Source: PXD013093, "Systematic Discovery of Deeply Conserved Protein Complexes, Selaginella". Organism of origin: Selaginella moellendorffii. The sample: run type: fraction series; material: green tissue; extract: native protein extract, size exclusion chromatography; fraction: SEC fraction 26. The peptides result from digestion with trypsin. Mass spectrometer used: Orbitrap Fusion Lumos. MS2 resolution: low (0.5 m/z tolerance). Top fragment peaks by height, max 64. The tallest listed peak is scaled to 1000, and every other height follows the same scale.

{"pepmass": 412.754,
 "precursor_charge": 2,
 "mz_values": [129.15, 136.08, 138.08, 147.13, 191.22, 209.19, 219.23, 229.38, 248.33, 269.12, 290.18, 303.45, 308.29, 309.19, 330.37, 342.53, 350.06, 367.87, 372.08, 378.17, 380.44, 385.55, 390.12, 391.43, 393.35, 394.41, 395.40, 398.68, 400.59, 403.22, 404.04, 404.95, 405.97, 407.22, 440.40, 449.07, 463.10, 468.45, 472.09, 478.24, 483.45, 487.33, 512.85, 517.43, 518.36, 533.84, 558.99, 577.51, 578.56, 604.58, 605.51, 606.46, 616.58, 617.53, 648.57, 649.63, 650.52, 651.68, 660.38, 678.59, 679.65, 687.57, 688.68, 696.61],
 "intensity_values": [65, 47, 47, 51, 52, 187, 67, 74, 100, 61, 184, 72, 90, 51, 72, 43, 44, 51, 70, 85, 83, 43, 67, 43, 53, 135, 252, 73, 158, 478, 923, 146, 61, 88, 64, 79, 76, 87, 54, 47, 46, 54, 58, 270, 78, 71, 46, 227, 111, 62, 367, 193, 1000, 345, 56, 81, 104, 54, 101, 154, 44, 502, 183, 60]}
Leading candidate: HAVVGITK (prob. 0.99)
Mods: none
Chemical formula: C37H65N11O10
Explained intensity: 51%
Cleavages seen: 6 of 7
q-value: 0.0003
From protein: Uncharacterized protein (SELMODRAFT_88869, D8R9B0)
Position in protein: 157-164
Organism: Selaginella moellendorffii
Measured neutral mass: 823.493 Da
Residues whose order the peaks leave open: G5-I6
Peak identities:
616.58,y6
404.04,precursor-H2O++
687.57,y7
617.53,y6 isotope
517.43,y5
577.51,b6
209.19,b2
688.68,y7 isotope
678.59,b7
578.56,b6 isotope
650.52,a7
248.33,y2
308.29,b3
407.22,b4
518.36,y5 isotope
191.22,b2-H2O
679.65,b7 isotope